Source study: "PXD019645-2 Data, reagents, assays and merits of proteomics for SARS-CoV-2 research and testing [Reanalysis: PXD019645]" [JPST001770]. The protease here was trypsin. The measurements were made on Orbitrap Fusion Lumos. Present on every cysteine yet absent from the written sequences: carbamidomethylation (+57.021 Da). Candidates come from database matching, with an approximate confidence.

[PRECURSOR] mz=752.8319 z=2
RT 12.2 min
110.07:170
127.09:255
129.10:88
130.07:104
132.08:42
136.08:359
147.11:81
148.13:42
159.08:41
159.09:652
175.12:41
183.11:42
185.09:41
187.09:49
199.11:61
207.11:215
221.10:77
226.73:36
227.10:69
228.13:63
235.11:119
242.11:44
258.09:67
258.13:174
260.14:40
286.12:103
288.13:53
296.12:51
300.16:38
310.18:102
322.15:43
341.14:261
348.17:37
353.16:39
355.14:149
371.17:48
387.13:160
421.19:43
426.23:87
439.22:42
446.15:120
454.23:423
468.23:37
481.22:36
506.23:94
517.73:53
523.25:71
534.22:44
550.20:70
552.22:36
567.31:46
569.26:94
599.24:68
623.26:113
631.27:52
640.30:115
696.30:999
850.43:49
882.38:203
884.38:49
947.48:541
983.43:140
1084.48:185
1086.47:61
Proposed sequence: YAWTTWPCEYK [99%]
PTMs: only the fixed ones | Precursor mass error: -0.0 ppm | Matched intensity: 49% | Bond coverage: 9 of 10 | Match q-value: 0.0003 | Measured neutral mass: 1503.649 Da | Order not shown by the fragments: Y1-A2
Identified fragments: 129.10 y1-H2O | 136.08 immonium Y | 147.11 y1 | 159.09 immonium W | 207.11 a2 | 235.11 b2 | 258.09 internal PC | 258.13 internal AW | 260.14 internal WT-CO | 288.13 internal WT | 310.18 y2 | 387.13 internal PCE | 421.19 b3 | 439.22 y3 | 534.22 y8-NH3++ | 550.20 internal PCEY | 599.24 y4 | 696.30 y5 | 882.38 y6 | 983.43 y7 | 1084.48 y8